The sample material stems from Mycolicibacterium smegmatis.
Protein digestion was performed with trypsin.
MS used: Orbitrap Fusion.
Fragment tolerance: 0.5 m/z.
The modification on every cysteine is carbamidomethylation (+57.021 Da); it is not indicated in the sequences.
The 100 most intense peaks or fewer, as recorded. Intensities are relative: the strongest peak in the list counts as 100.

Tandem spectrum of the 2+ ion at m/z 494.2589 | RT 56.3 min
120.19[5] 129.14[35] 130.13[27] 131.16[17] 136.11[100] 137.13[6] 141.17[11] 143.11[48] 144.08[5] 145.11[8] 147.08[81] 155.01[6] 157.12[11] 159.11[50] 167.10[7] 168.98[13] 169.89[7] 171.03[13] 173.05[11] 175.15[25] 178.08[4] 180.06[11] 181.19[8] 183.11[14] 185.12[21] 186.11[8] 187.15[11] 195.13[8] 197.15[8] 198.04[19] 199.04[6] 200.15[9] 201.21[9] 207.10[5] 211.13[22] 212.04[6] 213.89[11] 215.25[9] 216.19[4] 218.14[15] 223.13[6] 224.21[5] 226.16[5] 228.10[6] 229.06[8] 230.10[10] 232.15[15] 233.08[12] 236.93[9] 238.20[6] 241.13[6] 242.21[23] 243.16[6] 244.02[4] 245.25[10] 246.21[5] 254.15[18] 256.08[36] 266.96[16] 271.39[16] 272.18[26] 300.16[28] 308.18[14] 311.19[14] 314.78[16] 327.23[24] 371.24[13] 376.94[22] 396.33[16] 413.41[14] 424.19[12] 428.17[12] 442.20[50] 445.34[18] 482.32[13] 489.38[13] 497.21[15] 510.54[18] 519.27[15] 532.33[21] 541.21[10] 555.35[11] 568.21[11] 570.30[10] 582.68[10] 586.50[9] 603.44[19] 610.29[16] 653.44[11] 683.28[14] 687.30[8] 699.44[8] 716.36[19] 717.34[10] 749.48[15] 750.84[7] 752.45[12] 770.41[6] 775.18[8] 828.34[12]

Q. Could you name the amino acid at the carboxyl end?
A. Residue: glycine (G).

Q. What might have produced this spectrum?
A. {"AALADLQSAAG": "99%"}

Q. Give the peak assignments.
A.
| m/z | ion |
|---|---|
| 147.08 | y2 |
| 218.14 | y3 |
| 143.11 | b2 |
| 256.08 | b3 |
| 327.23 | b4 |
| 442.20 | b5 |
| 555.35 | b6 |
| 770.41 | b8 |
| 129.14 | y2-18 |
| 200.15 | y3-18 |
| 238.20 | b3-18 |
| 424.19 | b5-18 |
| 752.45 | b8-18 |
| 228.10 | a3 |

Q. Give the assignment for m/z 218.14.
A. Peak at m/z 218.14, assigned y3: the last 3 residues (AAG), charge 1+.

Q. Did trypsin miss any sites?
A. No, none.

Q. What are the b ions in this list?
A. b2, b3, b4, b5, b6 and b8.

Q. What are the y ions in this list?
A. y2 and y3.